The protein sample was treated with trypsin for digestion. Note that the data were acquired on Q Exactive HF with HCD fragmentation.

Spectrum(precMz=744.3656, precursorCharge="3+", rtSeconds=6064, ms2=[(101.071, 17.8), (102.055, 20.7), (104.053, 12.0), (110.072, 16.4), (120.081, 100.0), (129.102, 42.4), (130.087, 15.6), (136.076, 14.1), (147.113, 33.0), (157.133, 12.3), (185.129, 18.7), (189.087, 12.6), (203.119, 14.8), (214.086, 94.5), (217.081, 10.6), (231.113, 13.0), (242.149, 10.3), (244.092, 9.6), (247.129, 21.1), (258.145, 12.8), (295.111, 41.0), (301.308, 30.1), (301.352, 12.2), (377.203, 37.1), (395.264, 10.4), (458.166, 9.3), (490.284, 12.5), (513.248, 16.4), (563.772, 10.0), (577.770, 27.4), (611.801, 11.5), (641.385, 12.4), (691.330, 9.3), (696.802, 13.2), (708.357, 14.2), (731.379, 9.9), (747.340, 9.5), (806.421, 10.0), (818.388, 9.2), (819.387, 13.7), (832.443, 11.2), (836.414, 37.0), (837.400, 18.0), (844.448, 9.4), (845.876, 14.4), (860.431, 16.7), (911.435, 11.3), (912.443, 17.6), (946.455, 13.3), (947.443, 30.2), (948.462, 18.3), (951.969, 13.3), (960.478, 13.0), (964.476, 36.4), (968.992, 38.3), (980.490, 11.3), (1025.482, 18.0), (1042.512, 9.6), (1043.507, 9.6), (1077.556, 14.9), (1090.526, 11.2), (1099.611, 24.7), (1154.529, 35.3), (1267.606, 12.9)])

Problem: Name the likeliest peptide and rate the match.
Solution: FM(ox)LFREANELQQW(diox)ITEK
Probability: 90%

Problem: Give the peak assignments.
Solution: 101.071: immonium Q; 102.055: immonium E; 104.053: immonium M; 120.081: immonium F; 129.102: y1-H2O; 130.087: y1-NH3; 147.113: y1; 231.113: b2-CH4SO; 242.149: int(LQ); 244.092: int(NE); 258.145: y2-H2O; 295.111: b2; 377.203: y3; 490.284: y4; 513.248: b8++; 577.770: b9++; 691.330: y5-NH3; 708.357: y5; 819.387: y6-NH3; 836.414: y6; 911.435: b7; 912.443: y14++; 946.455: y7-H2O; 947.443: y7-NH3; 960.478: y15-NH3++; 964.476: y7; 968.992: y15++; 1025.482: b8; 1042.512: y16++; 1077.556: y8; 1090.526: b9-CH4SO; 1154.529: b9; 1267.606: b10

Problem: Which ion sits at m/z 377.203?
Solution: m/z: 377.203 | Ion: y3 | Description: the last 3 residues (TEK), charge 1+